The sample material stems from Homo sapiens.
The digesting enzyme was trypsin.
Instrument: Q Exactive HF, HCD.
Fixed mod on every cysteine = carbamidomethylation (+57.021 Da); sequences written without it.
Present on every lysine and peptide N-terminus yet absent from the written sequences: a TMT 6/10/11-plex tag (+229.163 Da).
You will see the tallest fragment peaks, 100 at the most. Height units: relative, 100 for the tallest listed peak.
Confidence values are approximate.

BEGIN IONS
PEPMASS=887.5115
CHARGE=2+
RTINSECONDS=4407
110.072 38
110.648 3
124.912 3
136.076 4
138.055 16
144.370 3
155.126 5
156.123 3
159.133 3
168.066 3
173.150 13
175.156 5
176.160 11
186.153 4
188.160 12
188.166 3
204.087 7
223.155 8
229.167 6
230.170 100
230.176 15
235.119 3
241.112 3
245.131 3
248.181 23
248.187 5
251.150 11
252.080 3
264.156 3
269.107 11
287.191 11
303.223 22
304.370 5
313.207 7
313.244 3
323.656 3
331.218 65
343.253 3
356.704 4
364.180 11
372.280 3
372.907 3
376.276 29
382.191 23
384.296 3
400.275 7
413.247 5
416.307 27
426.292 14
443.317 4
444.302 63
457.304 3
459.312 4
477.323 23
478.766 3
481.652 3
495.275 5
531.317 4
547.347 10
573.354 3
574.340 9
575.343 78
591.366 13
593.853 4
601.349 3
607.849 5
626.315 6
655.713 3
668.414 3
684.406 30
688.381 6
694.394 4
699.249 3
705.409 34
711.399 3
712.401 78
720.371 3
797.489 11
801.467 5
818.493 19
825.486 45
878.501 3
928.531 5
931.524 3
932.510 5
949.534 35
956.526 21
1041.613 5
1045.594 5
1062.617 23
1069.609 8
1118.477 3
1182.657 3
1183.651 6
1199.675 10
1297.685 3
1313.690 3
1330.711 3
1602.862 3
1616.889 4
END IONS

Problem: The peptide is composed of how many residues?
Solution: Residues: 11.

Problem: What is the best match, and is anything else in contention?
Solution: TIMHLMINNTK
Confidence in the match: very high

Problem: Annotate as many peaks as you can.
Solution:
376.276: y1
477.323: y2
591.366: y3
705.409: y4
818.493: y5
949.534: y6
1062.617: y7
1199.675: y8
1330.711: y9
331.218: b1
444.302: b2
575.343: b3
712.401: b4
825.486: b5
413.247: b5^2
956.526: b6
478.766: b6^2
1069.609: b7
1183.651: b8
1297.685: b9
459.312: y2-H2O
573.354: y3-H2O
574.340: y3-NH3
688.381: y4-NH3
801.467: y5-NH3
931.524: y6-H2O
932.510: y6-NH3
1045.594: y7-NH3
1182.657: y8-NH3
1313.690: y9-NH3
426.292: b2-H2O
694.394: b4-H2O
303.223: a1
416.307: a2
547.347: a3
684.406: a4
797.489: a5
928.531: a6
1041.613: a7
878.501: parent-H2O^2
223.155: internal HL-CO
241.112: internal MH-CO
245.131: internal IM
251.150: internal HL
269.107: internal MH
382.191: internal IMH
495.275: internal IMHL
110.072: H immonium
230.170: intact tag

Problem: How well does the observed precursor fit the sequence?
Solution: That is an error of +2.1 ppm, since the calculated m/z is 887.5096.

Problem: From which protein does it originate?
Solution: Dynamin-2 (DNM2, P50570), residues 678 to 688 (shared; other genes: 1).